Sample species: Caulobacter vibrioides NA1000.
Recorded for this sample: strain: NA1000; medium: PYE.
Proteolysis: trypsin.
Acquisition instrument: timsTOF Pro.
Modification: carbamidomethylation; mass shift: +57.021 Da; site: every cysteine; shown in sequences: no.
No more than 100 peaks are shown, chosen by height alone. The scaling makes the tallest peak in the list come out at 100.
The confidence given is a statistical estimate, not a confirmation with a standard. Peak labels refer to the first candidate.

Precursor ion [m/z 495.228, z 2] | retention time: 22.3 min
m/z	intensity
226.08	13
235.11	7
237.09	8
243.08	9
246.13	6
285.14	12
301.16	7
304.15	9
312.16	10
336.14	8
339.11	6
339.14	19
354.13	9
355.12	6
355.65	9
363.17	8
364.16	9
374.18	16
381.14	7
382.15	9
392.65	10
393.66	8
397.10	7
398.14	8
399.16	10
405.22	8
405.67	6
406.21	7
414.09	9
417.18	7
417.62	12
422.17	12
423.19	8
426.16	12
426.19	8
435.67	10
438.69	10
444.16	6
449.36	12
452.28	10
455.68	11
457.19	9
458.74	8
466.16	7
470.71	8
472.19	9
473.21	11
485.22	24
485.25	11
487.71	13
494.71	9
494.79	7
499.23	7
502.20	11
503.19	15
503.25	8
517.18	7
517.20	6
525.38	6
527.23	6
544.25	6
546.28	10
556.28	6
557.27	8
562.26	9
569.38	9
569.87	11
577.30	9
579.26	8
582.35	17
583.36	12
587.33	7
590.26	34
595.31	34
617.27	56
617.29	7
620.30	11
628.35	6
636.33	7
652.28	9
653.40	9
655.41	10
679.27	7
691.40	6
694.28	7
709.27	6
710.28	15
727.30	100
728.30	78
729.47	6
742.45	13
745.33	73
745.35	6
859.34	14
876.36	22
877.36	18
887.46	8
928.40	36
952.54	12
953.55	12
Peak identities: y3 374.18, y5 617.27, y6 745.33, y7 876.36, y7++ 438.69, y2-H2O 285.14, y4-NH3 485.22, y6-H2O 727.30, y6-H2O++ 364.16, y7-NH3 859.34, y6-H2O 13C 728.30
ID: LMQDQAFH (prob. 90%)
Modifications: none; Explained intensity: 32%; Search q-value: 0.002; Protein match: UTP--glucose-1-phosphate uridylyltransferase (CCNA_03752, A0A0H3CCD6); Taxon: Caulobacter vibrioides; Cleavage: one end was not made by the enzyme